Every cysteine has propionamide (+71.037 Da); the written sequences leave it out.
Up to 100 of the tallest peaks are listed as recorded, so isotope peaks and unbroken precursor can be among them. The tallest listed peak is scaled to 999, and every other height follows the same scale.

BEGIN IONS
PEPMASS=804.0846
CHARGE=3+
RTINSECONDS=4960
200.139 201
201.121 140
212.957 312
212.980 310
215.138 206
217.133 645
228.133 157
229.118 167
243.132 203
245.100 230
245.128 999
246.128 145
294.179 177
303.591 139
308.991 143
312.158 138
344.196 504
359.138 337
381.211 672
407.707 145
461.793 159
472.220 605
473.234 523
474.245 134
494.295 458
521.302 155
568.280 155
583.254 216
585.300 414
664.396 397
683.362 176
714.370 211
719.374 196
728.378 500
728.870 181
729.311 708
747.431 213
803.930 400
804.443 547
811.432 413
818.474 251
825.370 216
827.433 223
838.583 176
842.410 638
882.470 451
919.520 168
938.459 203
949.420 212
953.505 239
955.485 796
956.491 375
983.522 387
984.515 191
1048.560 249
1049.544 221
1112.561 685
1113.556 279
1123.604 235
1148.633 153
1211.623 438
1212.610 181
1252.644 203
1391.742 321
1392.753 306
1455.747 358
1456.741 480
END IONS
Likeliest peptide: LEQPM(ox)NLIPFVETAM(ox)GLLSFK
Assignment confidence: 0.99
Modifications: oxidation on M5 and oxidation on M15
Molecular formula: C110H176N24O32S2
Precursor error: -0.2 ppm
Bond coverage: 12 of 20
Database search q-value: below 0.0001
Measured neutral mass: 2409.232 Da
Residues whose order the peaks leave open: L1-E2, Q3-L7, P9-F10, G16-L17, F20-K21
Fragment ions: int(PF) 245.13; b8 955.49; y10 1112.56; y3 381.21; int(PF-28) 217.13; b7 842.41; int(PM(ox)NL) 472.22; int(PFVE) 473.23; int(PFV) 344.20; y13^2 728.38; y13 M+1 1456.74; y4 494.30; y8 882.47; y11 1211.62; int(PM(ox)NLI) 585.30; y7 811.43; y6 664.40; y9 983.52; b8 M+1 956.49; y13 1455.75; int(PM(ox)N) 359.14; y13-64 1391.74; y13-64 M+1 1392.75; y10 M+1 1113.56; y8-64 818.47; y10-64 1048.56; b7-17 825.37; y7-64 747.43; a2 215.14; b2 243.13; b8-17 938.46; int(NL-28) 200.14; y13-18^2 719.37; y2 294.18; y9-64 919.52; int(VE) 229.12; int(NL) 228.13; int(LS) 201.12

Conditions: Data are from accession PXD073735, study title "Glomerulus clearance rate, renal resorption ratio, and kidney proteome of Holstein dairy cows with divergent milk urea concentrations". Source species: Bos taurus. The sample: strain: German Holstein; material: kidney cortex and medulla; medium: total mixed ration, 15% crude protein. Digestion protease: trypsin. Instrument of acquisition: Q Exactive HF.